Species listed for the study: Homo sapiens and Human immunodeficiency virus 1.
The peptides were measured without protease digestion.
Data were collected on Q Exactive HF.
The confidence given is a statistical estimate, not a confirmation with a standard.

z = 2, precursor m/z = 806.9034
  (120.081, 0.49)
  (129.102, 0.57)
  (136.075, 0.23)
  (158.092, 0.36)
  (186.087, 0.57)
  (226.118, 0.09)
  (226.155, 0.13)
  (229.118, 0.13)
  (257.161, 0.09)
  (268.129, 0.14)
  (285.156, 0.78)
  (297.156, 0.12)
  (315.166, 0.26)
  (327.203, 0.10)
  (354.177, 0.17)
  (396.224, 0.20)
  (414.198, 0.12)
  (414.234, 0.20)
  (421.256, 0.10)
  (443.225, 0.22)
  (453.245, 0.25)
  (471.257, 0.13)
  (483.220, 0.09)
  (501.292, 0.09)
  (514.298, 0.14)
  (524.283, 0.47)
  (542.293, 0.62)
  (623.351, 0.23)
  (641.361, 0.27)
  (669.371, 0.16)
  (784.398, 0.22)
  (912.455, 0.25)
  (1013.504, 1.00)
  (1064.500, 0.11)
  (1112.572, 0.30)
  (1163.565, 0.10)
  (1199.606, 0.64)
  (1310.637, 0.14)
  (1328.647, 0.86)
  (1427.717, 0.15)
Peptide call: NAVESVTQDTFRVF - 99%
Mods: none | Chemical formula: C71H109N19O24 | Error: +1.8 ppm | Intensity explained: 58% | Cleavages seen: 9 of 13 | Protein match: Inter-alpha-trypsin inhibitor heavy chain H4 (ITIH4, Q3T052) | Residues: 473-486 | Precursor neutral mass: 1611.792 Da | Residues whose order the peaks leave open: N1-A2, T10-F11, R12-F14
Interpreted peaks: y3 (421.256); y5 (669.371); y6 (784.398); y7 (912.455); y8 (1013.504); y9 (1112.572); y10 (1199.606); y11 (1328.647); y12 (1427.717); b2 (186.087); b3 (285.156); b4 (414.198); y11-H2O (1310.637); b3-NH3 (268.129); b5-H2O (483.220); a2 (158.092); a3 (257.161); internal VE (229.118); imm(F) (120.081)